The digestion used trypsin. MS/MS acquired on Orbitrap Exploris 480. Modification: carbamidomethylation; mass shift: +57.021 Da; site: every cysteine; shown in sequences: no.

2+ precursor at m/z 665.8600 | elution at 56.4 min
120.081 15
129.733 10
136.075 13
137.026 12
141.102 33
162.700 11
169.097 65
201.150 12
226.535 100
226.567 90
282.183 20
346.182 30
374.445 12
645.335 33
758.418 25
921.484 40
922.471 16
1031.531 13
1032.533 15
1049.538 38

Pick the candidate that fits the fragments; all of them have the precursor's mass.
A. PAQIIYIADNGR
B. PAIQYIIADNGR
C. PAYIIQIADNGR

(B)
Matches (b and y ions) = 4 for A, 7 for B and 3 for C.

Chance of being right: 0.99
Identified fragments:
| m/z | ion |
|---|---|
| 136.075 | imm(Y) |
| 141.102 | a2+ |
| 169.097 | b2+ |
| 282.183 | b3+ |
| 346.182 | y3+ |
| 645.335 | y6+ |
| 758.418 | y7+ |
| 921.484 | y8+ |
| 1031.531 | y9-H2O+ |
| 1032.533 | y9-H2O+ iso1 |
| 1049.538 | y9+ |